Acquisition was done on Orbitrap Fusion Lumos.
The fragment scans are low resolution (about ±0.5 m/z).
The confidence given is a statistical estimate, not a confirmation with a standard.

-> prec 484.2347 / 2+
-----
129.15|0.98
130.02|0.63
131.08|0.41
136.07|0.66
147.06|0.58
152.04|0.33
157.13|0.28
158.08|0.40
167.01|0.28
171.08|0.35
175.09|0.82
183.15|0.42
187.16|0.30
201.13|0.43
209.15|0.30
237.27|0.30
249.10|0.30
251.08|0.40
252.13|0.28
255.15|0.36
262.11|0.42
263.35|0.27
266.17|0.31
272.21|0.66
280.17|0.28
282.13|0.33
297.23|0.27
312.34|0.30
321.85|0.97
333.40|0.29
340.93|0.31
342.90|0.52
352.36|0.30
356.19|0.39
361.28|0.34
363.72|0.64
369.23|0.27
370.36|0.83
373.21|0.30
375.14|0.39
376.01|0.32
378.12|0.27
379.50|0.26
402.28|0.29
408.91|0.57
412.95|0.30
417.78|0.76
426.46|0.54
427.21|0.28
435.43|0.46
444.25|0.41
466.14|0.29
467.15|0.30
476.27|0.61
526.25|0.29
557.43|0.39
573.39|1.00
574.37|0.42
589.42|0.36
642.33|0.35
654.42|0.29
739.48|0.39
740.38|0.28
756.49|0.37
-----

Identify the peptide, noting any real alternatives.
- LNS(ph)PSLTR 0.99

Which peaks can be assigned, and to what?
y(1)-H2O 157.13; y(1) 175.09; b(3)-H3PO4 297.23; b(3)-NH3 378.12; p-H3PO4^2 435.43; y(4) 476.27; y(5) 573.39; y(5) iso1 574.37; y(6)-H3PO4 642.33; y(7)-H3PO4 756.49

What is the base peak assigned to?
It is y(5) at m/z 573.39: the last 5 residues (PSLTR), charge 1+.

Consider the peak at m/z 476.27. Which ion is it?
What appears at m/z 476.27 is y(4), namely the last 4 residues (SLTR), charge 1+.